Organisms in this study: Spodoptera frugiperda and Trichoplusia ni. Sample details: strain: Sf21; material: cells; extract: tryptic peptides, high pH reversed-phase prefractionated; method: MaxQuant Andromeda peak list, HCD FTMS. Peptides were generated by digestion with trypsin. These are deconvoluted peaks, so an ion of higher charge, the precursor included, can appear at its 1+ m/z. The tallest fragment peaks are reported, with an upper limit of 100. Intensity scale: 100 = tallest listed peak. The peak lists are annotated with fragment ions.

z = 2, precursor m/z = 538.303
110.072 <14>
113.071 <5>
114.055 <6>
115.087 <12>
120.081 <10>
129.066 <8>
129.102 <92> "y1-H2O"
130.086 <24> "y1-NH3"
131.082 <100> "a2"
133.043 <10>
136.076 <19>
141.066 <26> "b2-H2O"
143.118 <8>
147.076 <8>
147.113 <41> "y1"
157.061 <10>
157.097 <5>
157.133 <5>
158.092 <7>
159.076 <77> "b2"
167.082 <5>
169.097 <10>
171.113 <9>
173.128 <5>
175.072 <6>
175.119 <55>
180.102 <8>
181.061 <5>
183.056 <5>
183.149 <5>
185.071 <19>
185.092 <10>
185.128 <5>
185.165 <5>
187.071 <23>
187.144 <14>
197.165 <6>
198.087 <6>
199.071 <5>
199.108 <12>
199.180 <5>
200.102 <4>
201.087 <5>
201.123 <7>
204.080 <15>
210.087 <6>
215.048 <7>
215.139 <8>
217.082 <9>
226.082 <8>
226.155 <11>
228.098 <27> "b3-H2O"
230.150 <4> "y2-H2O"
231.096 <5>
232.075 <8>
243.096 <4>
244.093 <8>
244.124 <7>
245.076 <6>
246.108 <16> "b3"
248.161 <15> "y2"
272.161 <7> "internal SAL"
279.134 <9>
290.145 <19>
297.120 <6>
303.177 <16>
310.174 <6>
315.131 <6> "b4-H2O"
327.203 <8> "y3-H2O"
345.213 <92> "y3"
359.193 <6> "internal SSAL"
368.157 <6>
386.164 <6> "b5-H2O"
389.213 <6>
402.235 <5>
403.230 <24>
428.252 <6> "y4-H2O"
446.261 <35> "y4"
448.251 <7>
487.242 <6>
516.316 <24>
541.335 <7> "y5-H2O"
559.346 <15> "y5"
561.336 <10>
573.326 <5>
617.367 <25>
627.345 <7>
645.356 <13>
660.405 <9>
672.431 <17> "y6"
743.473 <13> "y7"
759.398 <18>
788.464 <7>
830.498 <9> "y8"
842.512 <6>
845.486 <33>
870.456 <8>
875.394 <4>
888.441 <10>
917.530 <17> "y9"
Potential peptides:
1) SASSALLTPTK	very high, 99%
Formula: C46H82N12O17
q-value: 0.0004
Order not fixed by the main ion series: S1-A2